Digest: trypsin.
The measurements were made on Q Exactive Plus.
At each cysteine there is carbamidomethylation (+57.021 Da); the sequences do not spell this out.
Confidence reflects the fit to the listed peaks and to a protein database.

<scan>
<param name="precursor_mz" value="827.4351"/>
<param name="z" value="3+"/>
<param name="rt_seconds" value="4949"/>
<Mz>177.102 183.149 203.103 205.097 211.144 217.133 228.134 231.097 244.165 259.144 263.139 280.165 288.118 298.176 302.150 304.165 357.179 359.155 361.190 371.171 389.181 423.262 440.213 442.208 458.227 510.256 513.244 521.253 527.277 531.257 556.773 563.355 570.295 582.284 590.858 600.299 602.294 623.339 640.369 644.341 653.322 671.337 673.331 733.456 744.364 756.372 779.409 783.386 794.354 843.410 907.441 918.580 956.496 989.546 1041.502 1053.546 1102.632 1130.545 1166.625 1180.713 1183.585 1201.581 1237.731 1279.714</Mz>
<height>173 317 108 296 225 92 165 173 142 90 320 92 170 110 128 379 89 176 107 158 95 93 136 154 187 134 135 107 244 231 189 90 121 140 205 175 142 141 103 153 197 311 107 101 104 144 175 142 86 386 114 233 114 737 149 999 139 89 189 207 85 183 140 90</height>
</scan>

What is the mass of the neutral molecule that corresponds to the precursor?
It is 2479.283 Da, since (m/z − 1.00728) × 3 gives that value.

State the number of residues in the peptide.
24 residues.

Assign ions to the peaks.
423.262  y3 +YIK
570.295  y4 +M(ox)
756.372  y5 +W
843.410  y6 +S
956.496  y7 +I
1053.546  y8 +P
527.277  y8++
1166.625  y9 +L
1279.714  y10 +I
640.369  y10++
231.097  b2 +TE
288.118  b3 +G
359.155  b4 +A
458.227  b5 +V
600.299  b7 +AA
671.337  b8 +A
1130.545  b13
1201.581  b14 +A
779.409  y6-CH4SO
989.546  y8-CH4SO
1102.632  y9-CH4SO
440.213  b5-H2O
582.284  b7-H2O
653.322  b8-H2O
1041.502  b12-H2O
1183.585  b14-H2O
203.103  a2
177.102  int. FG-CO
183.149  int. LP-CO
205.097  int. FG
211.144  int. LP
228.134  int. GAV
280.165  int. PIS-H2O
298.176  int. PIS
302.150  int. PFG
357.179  int. EGAV
389.181  int. PFGS
531.257  int. PFGSAA
794.354  int. PISWM(ox)Y

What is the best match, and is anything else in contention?
TEGAVAAAPFGSAAILPISWM(ox)YIK
Match confidence: 99%

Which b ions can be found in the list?
b2, b3, b4, b5, b7, b8, b13 and b14.

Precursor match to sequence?
Computed m/z 827.4346, giving +0.5 ppm error.